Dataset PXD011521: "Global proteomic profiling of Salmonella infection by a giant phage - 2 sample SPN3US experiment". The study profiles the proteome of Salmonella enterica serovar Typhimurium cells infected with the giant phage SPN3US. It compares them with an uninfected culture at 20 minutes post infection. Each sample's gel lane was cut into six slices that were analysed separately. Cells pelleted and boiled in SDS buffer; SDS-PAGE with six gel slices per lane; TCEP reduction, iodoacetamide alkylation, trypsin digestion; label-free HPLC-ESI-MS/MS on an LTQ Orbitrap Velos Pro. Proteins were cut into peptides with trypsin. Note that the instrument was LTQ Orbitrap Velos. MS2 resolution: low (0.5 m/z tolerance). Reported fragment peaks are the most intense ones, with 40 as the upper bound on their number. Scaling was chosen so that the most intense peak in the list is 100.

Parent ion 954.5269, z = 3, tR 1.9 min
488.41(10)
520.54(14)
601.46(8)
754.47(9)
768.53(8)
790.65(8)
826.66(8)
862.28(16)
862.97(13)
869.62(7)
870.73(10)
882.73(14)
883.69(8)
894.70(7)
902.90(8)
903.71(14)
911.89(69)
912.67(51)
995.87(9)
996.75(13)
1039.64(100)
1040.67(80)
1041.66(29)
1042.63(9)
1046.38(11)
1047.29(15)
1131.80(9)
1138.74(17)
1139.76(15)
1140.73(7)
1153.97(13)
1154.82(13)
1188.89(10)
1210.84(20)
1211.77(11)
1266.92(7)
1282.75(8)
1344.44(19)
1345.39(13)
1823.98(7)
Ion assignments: 488.41 -> y4, 601.46 -> y5, 1039.64 -> y9, 520.54 -> y9²⁺, 1138.74 -> y10, 1266.92 -> y11, 790.65 -> y14²⁺, 882.73 -> y16²⁺, 1153.97 -> y22²⁺, 754.47 -> b7, 1282.75 -> b13, 862.28 -> b17²⁺, 911.89 -> b18²⁺, 1344.44 -> b26²⁺, 894.70 -> b9-H2O, 1040.67 -> y9 iso1, 1139.76 -> y10 iso1
Candidate: AQ(deam)ILQQAGTSVLAQANQVPQNVLSLLR (doubtful); or AQILQ(deam)QAGTSVLAQANQVPQNVLSLLR (doubtful); or AQILQQ(deam)AGTSVLAQANQVPQNVLSLLR (doubtful)
The doubt is over which residue is modified.
Measured neutral mass: 2860.559 Da